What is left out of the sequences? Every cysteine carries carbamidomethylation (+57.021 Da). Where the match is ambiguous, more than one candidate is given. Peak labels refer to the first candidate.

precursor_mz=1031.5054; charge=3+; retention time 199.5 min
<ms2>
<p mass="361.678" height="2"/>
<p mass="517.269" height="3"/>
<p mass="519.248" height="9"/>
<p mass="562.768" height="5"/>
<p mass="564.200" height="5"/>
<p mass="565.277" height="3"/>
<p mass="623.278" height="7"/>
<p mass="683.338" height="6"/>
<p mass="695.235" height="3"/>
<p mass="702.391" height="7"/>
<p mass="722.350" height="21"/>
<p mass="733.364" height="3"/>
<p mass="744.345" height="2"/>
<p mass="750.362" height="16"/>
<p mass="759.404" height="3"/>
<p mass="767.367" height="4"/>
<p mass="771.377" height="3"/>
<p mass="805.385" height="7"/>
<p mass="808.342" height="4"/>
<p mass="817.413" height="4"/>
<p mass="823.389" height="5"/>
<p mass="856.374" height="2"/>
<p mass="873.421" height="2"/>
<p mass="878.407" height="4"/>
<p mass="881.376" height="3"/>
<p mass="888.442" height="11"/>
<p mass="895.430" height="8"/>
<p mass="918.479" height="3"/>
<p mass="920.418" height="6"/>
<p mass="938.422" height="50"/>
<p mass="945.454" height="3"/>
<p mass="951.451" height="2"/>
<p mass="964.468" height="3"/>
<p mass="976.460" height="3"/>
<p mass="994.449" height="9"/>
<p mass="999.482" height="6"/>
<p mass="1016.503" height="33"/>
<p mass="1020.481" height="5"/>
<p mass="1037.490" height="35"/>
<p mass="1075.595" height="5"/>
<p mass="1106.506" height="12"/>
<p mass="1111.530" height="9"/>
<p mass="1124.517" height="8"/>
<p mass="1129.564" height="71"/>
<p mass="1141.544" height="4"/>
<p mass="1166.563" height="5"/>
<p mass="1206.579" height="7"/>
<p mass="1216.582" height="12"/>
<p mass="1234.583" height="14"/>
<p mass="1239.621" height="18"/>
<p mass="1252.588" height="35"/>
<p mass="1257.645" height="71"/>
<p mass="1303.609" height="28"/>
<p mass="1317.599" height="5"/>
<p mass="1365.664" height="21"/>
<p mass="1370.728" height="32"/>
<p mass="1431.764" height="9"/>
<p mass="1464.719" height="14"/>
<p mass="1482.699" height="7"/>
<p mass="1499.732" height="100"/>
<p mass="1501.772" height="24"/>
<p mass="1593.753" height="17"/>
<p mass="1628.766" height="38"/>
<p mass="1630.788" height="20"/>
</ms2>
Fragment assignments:
1499.732  y13
1129.564  y9
938.422  b8
1628.766  y14
1252.588  b11
1037.490  b9
1303.609  y11
722.350  b6
1365.664  b12
1593.753  b14
750.362  y13^2
1234.583  b11-H2O
1464.719  b13
1106.506  b10-H2O
1216.582  y10
519.248  b9^2
1111.530  y9-H2O
1124.517  b10
895.430  y7
623.278  b5
805.385  b7-H2O
1482.699  y13-NH3
920.418  b8-H2O
683.338  b12^2
823.389  b7
1020.481  b9-NH3
562.768  b10^2
878.407  y7-NH3
767.367  y6
565.277  y9^2
361.678  b6^2
Rank 1: HLDQEVTDVSQLVEPVSSPHQTEGWFK
Confidence: 99%
Other possibilities: n/a
PTMs: none; Formula: C137H206N36O46; Error: +1.8 ppm; Bond coverage: 15 of 26; Species: Toxoplasma gondii; Observed mass: 3091.494 Da

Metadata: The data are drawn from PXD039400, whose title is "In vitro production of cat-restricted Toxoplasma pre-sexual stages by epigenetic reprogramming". The study's record names Homo sapiens and Toxoplasma gondii RH. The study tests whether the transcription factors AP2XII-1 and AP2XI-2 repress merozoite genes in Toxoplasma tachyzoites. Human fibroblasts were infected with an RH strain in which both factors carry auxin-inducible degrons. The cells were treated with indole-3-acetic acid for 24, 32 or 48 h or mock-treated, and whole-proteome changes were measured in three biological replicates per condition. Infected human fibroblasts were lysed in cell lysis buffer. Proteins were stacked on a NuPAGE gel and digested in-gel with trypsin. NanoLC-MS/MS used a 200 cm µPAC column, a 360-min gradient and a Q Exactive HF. Experimental condition: strain: RH AP2XII-1 mAID / AP2XI-2 mAID; material: infected human foreskin fibroblast cells; genotype: AP2XII-1 and AP2XI-2 conditional double knockdown (auxin-inducible degron); treatment: indole-3-acetic acid (AP2 depletion); time: 48 h; medium: DMEM with 10% fetal bovine serum. Digest: trypsin. The instrument used was Q Exactive HF.